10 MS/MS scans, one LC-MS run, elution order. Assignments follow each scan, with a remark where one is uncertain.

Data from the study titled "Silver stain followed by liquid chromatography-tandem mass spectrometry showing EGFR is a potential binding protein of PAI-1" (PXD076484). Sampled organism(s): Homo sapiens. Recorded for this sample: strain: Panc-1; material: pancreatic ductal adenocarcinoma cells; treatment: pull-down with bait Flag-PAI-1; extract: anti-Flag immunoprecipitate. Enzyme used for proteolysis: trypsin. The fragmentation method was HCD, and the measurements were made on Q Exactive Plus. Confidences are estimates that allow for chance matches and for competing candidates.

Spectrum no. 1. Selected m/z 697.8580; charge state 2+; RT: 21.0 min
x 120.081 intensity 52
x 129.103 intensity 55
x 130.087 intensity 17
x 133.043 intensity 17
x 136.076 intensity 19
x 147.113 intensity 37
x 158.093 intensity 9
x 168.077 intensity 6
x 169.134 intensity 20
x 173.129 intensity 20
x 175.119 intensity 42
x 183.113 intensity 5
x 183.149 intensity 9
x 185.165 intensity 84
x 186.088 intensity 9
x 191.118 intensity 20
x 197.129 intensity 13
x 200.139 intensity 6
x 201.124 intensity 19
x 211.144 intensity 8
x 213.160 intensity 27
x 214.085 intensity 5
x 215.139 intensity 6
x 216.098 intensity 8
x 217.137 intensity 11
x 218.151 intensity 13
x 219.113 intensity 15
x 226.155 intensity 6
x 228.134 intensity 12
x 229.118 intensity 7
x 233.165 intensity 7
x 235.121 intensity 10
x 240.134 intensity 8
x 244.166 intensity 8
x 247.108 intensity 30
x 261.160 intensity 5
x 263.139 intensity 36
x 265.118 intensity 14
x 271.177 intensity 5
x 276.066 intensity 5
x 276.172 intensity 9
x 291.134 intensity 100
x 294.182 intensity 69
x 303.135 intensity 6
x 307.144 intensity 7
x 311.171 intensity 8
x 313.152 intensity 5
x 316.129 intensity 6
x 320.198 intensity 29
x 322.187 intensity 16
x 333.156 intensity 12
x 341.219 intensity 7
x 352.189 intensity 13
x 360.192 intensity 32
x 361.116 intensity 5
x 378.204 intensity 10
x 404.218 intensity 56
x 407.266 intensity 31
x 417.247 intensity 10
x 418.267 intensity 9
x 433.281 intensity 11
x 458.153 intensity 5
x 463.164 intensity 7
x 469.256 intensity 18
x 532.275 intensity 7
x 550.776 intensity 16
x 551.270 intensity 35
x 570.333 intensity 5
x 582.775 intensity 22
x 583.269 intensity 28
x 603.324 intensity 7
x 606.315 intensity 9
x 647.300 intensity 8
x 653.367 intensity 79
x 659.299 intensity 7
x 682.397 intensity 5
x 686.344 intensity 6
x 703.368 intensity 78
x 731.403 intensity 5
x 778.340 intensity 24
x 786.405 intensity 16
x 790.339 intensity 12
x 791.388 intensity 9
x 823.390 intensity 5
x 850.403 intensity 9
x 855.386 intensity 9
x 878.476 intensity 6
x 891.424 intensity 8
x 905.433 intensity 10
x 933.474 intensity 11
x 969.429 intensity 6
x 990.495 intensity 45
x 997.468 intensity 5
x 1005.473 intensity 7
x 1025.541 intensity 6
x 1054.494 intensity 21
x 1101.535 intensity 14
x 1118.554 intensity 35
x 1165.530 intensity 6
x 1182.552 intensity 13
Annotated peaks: [(175.119, "y1+"), (322.187, "y2+"), (469.256, "y3+"), (606.315, "y4+"), (703.368, "y5+"), (352.189, "y5++"), (850.403, "y6+"), (997.468, "y7+"), (1054.494, "y8+"), (1182.552, "y9+"), (213.160, "b2+"), (341.219, "b3+"), (158.093, "y1-NH3+"), (686.344, "y5-NH3+"), (786.405, "y6-CH4SO+"), (933.474, "y7-CH4SO+"), (990.495, "y8-CH4SO+"), (1118.554, "y9-CH4SO+"), (1165.530, "y9-NH3+"), (583.269, "y9-NH3++"), (185.165, "a2+"), (333.156, "internal-QGF"), (120.081, "immonium F")]
Candidates:
* LVQGFM(ox)PHFFR, very strong

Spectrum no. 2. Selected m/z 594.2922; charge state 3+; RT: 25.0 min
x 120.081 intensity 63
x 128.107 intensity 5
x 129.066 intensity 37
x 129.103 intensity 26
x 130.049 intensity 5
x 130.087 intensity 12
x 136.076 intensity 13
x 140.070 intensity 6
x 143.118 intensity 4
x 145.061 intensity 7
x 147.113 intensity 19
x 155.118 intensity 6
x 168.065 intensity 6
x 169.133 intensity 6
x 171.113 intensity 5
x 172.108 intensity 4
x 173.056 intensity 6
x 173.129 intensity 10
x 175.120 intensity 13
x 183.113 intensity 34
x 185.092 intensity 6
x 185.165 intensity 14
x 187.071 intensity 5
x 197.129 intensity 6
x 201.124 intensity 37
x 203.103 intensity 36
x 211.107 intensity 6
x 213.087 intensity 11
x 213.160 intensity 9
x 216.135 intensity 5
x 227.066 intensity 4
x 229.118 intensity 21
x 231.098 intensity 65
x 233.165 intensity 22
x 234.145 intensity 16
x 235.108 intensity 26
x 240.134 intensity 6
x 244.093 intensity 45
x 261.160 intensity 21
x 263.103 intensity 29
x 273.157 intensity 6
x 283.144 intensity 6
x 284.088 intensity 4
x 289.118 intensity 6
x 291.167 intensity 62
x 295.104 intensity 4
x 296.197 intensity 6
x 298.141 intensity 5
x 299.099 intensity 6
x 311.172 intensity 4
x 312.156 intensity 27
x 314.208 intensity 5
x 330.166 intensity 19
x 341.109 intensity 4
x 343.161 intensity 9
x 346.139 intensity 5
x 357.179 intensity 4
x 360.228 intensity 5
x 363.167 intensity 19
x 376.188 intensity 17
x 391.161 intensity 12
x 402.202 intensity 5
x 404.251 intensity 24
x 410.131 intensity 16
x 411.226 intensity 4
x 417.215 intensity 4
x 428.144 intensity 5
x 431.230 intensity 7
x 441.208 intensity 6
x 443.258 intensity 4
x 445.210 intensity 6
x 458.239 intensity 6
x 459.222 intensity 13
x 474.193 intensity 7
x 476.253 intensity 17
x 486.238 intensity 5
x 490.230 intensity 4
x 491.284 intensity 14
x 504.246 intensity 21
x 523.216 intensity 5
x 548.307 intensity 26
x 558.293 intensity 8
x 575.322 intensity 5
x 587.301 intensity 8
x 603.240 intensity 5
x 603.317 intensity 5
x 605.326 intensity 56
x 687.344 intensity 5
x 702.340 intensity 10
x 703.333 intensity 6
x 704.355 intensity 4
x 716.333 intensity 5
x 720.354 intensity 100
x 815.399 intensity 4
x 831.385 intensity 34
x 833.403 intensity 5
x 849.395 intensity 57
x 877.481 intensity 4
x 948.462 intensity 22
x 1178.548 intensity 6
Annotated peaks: none
Candidates: no peptide assigned

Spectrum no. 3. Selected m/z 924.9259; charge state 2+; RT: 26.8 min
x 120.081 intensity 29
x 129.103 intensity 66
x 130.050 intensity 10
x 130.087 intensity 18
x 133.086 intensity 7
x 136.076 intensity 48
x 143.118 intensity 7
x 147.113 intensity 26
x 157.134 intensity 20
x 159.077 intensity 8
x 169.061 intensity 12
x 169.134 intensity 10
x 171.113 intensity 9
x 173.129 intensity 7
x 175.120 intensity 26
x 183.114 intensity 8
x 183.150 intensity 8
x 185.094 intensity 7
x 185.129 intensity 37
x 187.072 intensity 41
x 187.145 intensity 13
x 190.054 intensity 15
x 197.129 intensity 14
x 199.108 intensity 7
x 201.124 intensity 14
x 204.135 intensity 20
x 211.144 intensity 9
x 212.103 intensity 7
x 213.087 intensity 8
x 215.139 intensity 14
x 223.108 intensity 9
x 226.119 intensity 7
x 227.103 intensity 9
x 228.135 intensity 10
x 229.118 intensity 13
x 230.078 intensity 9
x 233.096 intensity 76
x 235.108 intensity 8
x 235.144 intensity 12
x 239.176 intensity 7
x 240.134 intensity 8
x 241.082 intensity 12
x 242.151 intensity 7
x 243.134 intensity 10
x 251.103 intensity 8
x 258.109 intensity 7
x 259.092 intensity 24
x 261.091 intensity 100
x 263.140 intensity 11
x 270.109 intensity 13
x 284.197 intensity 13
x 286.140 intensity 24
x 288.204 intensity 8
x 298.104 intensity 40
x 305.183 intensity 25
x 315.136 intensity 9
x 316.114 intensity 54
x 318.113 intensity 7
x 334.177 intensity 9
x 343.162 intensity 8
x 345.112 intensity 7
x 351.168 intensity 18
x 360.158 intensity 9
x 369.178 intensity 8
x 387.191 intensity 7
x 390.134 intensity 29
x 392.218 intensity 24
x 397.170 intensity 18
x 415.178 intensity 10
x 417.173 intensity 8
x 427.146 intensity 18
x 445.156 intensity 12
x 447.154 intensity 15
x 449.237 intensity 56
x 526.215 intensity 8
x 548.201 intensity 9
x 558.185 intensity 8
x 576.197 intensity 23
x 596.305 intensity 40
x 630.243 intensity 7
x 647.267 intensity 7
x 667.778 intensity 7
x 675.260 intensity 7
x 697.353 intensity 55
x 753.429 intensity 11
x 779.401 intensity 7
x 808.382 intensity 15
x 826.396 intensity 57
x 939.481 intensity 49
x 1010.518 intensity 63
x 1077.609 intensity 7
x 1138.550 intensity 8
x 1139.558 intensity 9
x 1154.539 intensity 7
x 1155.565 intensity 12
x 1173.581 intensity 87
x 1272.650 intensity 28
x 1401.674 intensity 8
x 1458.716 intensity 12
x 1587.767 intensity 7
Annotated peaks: none
Candidates: unidentified
Seems to contain ions of: MEEGEVYAIETFGSTGK (2+, m/z 924.43): y1+ 147.113, y2+ 204.135, b2+ 261.091, y3+ 305.183, b3+ 390.134, b4+ 447.154, y5+ 449.237, b5+ 576.197, y6+ 596.305, y7+ 697.353, y8+ 826.396, y9+ 939.481, y10+ 1010.518, y11+ 1173.581, y12+ 1272.650, y14+ 1458.716

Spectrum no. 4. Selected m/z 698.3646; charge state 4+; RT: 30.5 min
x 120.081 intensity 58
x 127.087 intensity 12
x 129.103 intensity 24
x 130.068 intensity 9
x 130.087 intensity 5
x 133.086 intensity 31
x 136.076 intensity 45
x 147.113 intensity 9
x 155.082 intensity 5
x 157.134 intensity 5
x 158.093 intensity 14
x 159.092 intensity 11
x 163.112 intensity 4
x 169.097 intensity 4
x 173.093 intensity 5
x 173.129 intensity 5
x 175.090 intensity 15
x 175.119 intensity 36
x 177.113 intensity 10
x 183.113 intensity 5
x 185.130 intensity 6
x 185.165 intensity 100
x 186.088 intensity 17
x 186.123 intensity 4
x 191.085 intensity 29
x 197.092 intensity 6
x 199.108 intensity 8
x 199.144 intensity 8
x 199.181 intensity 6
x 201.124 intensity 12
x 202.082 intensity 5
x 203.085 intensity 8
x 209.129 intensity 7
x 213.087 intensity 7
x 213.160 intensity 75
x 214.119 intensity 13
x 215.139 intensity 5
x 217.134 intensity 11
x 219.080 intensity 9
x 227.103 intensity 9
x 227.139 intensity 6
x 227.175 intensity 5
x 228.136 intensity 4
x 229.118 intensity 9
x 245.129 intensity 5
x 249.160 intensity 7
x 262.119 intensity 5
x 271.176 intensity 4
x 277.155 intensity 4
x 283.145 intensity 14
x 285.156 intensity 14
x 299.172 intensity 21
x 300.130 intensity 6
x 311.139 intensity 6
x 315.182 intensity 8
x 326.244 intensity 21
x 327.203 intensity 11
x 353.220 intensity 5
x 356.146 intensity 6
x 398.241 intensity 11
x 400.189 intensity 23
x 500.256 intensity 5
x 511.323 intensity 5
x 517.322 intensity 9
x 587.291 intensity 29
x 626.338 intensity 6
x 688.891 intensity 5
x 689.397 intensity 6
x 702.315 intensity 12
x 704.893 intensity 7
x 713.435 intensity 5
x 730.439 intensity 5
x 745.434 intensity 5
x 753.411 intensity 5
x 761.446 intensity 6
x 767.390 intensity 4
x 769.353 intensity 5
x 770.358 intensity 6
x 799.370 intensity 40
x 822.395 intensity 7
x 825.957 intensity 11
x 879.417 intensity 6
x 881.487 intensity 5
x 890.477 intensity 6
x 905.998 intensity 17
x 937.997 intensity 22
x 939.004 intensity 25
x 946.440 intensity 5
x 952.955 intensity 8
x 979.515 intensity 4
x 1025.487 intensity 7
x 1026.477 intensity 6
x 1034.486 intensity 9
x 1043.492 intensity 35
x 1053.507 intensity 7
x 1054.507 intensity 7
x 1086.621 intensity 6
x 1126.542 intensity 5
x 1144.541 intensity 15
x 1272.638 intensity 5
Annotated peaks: [(175.119, "y1+"), (500.256, "y4+"), (587.291, "y5+"), (702.315, "y6+"), (799.370, "y7+"), (400.189, "y7++"), (946.440, "y8+"), (1043.492, "y9+"), (1144.541, "y10+"), (1272.638, "y11+"), (822.395, "y14++"), (879.417, "y15++"), (952.955, "y16++"), (1034.486, "y17++"), (1126.542, "y19++"), (213.160, "b2+"), (326.244, "b3+"), (158.093, "y1-NH3+"), (1025.487, "y9-H2O+"), (1026.477, "y9-NH3+"), (185.165, "a2+"), (157.134, "internal-AL-CO"), (185.130, "internal-AL"), (186.088, "internal-NA"), (186.123, "internal-VN-CO"), (199.108, "internal-TP"), (213.087, "internal-PD"), (214.119, "internal-VN"), (217.134, "internal-PF-CO"), (245.129, "internal-PF"), (249.160, "internal-LY-CO"), (262.119, "internal-FN"), (277.155, "internal-LY"), (283.145, "internal-YF-CO"), (285.156, "internal-VNA"), (299.172, "internal-NAL"), (300.130, "internal-NGQ"), (311.139, "internal-YF"), (315.182, "internal-WK"), (327.203, "internal-LVN"), (398.241, "internal-LVNA"), (120.081, "immonium F"), (136.076, "immonium Y"), (159.092, "immonium W")]
Candidates:
* LVLVNALYFNGQWKTPFPDSSTHR, very strong

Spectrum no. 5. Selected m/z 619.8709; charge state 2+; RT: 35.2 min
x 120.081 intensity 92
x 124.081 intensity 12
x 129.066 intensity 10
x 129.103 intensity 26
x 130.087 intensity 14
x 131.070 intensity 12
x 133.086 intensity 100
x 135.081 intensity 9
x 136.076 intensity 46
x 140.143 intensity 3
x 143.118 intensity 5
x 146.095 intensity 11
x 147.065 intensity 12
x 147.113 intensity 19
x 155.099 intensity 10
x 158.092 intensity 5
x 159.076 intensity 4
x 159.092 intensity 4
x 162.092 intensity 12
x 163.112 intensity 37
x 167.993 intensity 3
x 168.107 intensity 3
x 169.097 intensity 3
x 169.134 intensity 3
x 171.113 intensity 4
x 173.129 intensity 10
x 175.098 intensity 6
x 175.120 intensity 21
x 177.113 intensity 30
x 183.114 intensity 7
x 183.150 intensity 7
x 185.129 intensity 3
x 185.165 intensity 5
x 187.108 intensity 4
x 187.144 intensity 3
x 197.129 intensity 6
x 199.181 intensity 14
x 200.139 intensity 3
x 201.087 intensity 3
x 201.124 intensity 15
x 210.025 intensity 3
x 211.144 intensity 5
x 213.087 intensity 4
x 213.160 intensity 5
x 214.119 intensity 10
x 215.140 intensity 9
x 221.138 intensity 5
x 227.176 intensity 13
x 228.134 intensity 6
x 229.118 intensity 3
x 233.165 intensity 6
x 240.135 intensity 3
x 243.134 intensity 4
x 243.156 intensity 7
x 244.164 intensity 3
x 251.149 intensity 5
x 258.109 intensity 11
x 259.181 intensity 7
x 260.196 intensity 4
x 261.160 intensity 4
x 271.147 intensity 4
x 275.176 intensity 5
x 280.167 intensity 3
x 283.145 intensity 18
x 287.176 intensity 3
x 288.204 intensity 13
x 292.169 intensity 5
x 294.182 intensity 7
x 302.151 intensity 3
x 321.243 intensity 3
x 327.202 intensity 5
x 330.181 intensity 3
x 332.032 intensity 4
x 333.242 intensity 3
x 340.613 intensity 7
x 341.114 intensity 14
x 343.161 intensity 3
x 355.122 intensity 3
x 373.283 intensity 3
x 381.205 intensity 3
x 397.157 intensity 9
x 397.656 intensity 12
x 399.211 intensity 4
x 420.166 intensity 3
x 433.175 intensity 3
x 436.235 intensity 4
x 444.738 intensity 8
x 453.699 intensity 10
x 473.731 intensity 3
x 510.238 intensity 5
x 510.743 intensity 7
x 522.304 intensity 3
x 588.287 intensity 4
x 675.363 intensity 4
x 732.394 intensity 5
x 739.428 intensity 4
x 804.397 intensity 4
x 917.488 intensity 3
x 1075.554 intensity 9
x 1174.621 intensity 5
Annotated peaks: none
Candidates: not identified

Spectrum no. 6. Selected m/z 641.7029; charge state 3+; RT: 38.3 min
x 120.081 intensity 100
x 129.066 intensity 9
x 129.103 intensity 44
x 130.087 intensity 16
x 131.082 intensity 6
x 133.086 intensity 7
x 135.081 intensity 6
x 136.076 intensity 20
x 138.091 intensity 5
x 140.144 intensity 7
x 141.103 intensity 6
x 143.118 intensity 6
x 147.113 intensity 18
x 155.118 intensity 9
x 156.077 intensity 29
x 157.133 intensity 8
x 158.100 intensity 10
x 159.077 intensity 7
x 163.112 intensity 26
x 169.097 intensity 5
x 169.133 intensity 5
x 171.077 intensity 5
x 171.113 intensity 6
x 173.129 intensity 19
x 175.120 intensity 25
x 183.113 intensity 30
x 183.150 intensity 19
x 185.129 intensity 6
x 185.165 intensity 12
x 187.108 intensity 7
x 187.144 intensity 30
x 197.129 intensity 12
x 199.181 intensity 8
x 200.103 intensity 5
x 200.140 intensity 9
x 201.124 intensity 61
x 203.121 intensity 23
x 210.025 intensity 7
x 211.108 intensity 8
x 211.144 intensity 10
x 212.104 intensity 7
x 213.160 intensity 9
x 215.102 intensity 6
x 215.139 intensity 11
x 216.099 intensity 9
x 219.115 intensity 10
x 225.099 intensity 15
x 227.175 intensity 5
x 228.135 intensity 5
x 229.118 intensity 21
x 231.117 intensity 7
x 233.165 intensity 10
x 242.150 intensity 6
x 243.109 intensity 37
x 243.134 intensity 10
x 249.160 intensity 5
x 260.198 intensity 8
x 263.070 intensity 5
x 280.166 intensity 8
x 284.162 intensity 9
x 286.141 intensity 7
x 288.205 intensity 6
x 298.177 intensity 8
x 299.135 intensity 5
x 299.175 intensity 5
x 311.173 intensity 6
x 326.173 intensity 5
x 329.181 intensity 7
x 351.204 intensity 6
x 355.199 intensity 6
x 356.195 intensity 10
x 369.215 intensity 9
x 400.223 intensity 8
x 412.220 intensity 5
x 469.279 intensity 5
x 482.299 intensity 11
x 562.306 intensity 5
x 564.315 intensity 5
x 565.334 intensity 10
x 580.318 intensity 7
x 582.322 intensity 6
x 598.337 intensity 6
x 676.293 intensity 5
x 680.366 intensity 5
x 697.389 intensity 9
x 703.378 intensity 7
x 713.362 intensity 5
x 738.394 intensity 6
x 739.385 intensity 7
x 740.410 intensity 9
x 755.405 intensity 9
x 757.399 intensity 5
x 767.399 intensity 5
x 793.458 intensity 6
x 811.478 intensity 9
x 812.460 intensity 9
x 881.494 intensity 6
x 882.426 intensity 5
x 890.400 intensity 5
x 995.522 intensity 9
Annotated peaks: none
Candidates: not identified

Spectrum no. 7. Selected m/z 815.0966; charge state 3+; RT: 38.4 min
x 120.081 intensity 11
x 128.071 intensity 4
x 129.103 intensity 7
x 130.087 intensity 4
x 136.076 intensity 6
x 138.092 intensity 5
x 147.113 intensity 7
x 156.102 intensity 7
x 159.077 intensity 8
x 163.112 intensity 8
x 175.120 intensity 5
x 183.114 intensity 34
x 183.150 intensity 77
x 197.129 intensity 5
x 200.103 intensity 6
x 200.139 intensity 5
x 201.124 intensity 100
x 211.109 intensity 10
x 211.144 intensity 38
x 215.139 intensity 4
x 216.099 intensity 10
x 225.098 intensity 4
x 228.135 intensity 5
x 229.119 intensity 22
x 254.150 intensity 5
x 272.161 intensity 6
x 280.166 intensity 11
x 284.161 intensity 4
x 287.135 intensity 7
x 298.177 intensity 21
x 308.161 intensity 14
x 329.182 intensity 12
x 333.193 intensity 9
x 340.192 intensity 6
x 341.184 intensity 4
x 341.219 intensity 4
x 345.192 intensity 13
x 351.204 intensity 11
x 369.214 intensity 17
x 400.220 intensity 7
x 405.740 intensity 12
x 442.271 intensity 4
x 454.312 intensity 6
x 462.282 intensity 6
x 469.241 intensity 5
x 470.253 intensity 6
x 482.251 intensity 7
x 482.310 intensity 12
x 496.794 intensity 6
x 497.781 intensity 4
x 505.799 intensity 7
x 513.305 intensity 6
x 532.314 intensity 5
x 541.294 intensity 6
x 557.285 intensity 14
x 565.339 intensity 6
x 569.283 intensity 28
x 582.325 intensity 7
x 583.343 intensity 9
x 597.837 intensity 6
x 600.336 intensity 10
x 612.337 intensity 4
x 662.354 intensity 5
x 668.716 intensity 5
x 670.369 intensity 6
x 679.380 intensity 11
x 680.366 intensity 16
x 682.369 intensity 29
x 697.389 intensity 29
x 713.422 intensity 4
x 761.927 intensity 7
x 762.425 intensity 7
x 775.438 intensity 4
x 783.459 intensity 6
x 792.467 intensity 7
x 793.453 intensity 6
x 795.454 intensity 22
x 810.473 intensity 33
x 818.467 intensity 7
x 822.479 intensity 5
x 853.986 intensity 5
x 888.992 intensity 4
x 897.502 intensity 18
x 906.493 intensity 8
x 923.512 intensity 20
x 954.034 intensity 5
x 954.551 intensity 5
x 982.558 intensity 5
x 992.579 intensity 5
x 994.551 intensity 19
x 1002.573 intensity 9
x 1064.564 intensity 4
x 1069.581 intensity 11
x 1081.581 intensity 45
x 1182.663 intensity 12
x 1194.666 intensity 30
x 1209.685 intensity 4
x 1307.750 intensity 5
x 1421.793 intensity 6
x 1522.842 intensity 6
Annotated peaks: [(175.120, "y1+"), (783.459, "y7+"), (897.502, "y8+"), (994.551, "y9+"), (497.781, "y9++"), (1081.581, "y10+"), (541.294, "y10++"), (1194.666, "y11+"), (597.837, "y11++"), (1064.564, "y10-NH3+"), (136.076, "immonium Y")]
Candidates:
* YETSLLDLVQSLSPNSAPKPQR, weak

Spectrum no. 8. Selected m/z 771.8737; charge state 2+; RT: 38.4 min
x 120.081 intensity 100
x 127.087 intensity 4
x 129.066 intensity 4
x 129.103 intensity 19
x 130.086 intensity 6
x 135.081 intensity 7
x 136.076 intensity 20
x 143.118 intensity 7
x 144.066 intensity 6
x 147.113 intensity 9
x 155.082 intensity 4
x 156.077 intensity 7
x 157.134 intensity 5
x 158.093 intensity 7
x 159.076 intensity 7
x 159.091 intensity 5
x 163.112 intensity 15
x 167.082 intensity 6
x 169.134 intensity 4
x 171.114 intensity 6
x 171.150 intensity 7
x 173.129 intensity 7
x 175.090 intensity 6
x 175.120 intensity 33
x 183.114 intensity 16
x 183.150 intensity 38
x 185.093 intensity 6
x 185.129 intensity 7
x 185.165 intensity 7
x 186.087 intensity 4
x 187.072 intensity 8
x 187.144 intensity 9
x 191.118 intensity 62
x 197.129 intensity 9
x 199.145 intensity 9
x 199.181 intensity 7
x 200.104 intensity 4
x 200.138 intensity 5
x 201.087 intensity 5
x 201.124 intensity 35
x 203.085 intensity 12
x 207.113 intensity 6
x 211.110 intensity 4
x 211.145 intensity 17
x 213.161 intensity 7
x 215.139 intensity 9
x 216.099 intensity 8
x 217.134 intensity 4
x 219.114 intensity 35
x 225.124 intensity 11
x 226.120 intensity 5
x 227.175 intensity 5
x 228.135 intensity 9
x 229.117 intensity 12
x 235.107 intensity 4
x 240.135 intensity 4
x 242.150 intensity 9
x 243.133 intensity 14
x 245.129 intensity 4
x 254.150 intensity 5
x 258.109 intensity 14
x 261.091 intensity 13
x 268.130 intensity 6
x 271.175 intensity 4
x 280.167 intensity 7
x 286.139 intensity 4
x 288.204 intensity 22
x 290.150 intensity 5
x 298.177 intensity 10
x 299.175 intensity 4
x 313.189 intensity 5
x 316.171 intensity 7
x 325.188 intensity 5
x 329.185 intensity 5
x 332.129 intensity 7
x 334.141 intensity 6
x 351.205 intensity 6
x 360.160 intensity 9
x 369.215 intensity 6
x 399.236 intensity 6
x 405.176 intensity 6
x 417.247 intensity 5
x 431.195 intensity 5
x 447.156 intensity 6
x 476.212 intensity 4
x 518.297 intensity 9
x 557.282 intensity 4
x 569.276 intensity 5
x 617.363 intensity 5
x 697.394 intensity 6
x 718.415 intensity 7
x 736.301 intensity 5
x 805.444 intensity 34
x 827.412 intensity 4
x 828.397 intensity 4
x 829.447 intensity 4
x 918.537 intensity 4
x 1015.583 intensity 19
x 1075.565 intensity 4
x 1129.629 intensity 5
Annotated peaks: none
Candidates: none found

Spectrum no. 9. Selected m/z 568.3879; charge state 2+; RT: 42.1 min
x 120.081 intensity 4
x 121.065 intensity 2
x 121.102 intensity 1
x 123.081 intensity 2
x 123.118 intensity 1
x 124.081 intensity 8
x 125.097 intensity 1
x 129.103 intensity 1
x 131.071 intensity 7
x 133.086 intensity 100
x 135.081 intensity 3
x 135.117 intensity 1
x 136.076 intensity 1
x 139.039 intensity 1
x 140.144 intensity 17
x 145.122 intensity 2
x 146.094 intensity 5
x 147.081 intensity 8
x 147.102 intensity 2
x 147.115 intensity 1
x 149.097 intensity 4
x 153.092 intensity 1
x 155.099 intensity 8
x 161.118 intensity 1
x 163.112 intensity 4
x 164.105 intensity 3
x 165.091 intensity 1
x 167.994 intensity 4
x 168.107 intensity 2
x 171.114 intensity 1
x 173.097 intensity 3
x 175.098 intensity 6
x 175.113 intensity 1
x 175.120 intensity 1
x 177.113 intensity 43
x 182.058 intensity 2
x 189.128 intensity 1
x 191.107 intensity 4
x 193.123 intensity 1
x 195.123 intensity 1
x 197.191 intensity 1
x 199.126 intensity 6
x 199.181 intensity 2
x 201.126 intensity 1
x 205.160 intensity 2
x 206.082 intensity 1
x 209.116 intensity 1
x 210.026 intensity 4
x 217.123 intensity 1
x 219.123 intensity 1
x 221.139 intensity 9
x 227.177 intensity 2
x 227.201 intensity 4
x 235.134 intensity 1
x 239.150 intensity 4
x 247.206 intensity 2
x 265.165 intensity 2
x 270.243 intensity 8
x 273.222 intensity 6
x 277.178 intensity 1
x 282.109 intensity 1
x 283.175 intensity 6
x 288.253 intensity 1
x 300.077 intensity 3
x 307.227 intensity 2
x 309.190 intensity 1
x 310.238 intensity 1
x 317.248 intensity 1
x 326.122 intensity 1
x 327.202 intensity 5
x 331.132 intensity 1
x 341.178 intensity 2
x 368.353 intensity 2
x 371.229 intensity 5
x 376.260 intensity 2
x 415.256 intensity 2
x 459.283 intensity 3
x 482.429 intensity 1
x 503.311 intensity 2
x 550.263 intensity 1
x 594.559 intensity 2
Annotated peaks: none
Candidates: no reliable match

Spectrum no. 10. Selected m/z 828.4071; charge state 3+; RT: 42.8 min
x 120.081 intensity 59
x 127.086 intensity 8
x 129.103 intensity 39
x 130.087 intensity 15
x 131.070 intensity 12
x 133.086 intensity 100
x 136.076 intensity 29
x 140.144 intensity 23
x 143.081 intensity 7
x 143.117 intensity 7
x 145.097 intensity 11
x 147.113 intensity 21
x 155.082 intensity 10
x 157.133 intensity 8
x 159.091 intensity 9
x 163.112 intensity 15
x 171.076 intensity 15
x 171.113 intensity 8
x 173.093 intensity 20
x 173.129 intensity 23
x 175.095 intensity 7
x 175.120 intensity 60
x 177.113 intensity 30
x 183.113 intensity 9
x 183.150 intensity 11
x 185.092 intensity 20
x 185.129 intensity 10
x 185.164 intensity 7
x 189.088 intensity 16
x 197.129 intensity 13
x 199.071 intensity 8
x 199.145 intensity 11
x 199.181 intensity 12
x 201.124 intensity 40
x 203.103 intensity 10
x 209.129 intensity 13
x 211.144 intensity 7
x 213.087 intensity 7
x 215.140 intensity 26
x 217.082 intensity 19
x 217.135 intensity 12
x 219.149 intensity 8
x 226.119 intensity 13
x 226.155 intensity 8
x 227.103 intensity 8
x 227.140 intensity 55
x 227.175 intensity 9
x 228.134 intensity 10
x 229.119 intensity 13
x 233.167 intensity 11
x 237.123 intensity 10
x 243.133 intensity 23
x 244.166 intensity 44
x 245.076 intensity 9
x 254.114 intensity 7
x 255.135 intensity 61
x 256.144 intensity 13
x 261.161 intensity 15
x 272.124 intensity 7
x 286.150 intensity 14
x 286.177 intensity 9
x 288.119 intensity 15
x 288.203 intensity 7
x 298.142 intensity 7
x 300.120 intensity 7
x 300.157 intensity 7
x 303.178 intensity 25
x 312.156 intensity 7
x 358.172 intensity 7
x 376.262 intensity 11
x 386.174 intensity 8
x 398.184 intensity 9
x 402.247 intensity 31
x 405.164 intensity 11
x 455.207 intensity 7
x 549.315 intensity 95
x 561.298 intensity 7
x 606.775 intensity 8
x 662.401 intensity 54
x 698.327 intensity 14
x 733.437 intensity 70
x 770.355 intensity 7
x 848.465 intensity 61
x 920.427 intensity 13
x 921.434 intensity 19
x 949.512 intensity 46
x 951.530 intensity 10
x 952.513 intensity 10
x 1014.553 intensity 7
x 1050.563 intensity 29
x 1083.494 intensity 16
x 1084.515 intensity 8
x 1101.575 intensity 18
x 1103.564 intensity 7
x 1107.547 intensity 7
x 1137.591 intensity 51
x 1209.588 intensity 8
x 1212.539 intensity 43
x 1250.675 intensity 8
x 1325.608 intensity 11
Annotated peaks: none
Candidates: no peptide assigned